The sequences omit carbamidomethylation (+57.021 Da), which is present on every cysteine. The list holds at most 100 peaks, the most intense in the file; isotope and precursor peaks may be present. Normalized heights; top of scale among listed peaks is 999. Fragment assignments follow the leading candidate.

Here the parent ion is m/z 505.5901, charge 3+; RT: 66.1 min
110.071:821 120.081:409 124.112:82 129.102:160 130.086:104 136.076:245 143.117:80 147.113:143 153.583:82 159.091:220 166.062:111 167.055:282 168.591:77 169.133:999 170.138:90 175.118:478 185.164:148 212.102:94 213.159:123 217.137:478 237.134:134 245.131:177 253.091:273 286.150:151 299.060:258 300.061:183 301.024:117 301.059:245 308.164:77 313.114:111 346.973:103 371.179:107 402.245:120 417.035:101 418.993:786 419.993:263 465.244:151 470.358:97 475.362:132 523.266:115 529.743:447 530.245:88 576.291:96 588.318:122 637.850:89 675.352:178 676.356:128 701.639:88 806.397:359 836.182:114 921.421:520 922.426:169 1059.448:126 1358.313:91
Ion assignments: 175.118 y1 +R, 402.245 y3 +VQ, 588.318 y4 +W, 675.352 y5 +S, 806.397 y6 +M, 921.421 y7 +D, 529.743 y8++ +H, 245.131 b2 +LM, 286.150 y2-NH3, 217.137 a2, 465.244 internal LVHD, 110.071 immonium H, 159.091 immonium W, 530.245 y8++ M+1, 676.356 y5 M+1, 922.426 y7 M+1
Proposed peptides:
  LMLVHDMSWVQR [0.99]
Modifications: none | Formula: C67H107N19O17S2 | Precursor error: -3.2 ppm | Bond coverage: 8 of 11

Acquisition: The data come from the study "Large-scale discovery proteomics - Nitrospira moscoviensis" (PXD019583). Organism: Nitrospira moscoviensis. Recorded for this sample: run type: fraction series; strain: M-1; genome: NZ_CP011801.1; material: cells; medium: NOB mineral salts medium with nitrite; setting: membrane bioreactor, steady state; extract: soluble protein fraction, high pH reversed-phase fractionated; fraction: high pH fraction 8. The sample was digested using trypsin. Measured on Q Exactive.